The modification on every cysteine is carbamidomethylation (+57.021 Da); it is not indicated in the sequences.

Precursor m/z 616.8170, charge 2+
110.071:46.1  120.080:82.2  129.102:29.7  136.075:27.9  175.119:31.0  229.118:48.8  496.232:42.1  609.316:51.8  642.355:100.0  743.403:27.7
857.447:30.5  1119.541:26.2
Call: IDFNTPELQR
Posterior probability: 0.99
Modifications: none | Monoisotopic mass: 1231.6197 Da | Share of listed intensity explained: 64% | Bond coverage: 6 of 9 | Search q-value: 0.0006 | Observed mass: 1231.619 Da | Residues the ladder does not order: P6-Q9
What each peak is:
110.071:46.1 [unknown]  120.080:82.2 [F immonium]  129.102:29.7 [unknown]  136.075:27.9 [unknown]  175.119:31.0 [y1]  229.118:48.8 [b2]  496.232:42.1 [unknown]  609.316:51.8 [unknown]  642.355:100.0 [y5]  743.403:27.7 [y6]
857.447:30.5 [y7]  1119.541:26.2 [y9]

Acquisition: The sample: material: biological traces on historical clothing; extract: SDS-PAGE single band, trypsin digest. Proteolysis: trypsin. These spectra were measured on Orbitrap Astral.